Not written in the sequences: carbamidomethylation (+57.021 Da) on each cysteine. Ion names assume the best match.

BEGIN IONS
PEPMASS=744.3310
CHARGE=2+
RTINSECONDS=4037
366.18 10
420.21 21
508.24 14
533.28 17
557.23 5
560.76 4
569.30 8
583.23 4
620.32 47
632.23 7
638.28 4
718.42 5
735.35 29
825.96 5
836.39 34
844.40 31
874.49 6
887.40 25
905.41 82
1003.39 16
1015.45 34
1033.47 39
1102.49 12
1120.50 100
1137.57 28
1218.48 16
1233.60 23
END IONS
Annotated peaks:
  420.21 y4
  533.28 y5 +I
  620.32 y6 +S
  735.35 y7 +D
Top candidate: RYSGSDSDSISEGK (fairly confident)
Modified residues: none; Chemical formula: C59H94N18O27; Calculated monoisotopic mass: 1486.6536 Da; Error: -4.1 ppm; Intensity explained: 18%; Cleavages seen: 4 of 13; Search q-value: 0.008; Protein match: Chromodomain-helicase-DNA-binding protein 1 (CHD1, O14646); Stretches of unproven order: R1-S7, S11-K14

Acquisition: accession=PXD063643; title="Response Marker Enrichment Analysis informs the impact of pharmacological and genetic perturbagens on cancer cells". organism=Homo sapiens. This study builds and validates an enrichment method, Response Marker Enrichment Analysis, for inferring the effects of drugs on cancer cells from proteomics data. In this phosphoproteomics set, three acute myeloid leukaemia cell lines (P31/FUJ, MV4-11, HL-60) were treated with cytarabine for 2, 6 or 24 hours or left as controls, in triplicate, to build compound activity marker signatures. Experimental condition: strain: HL-60; material: acute myeloid leukaemia cell line cells; health: acute myeloid leukaemia; extract: phosphopeptide enrichment (TiO2). Digestion: trypsin. What were the spectra measured on? Q Exactive.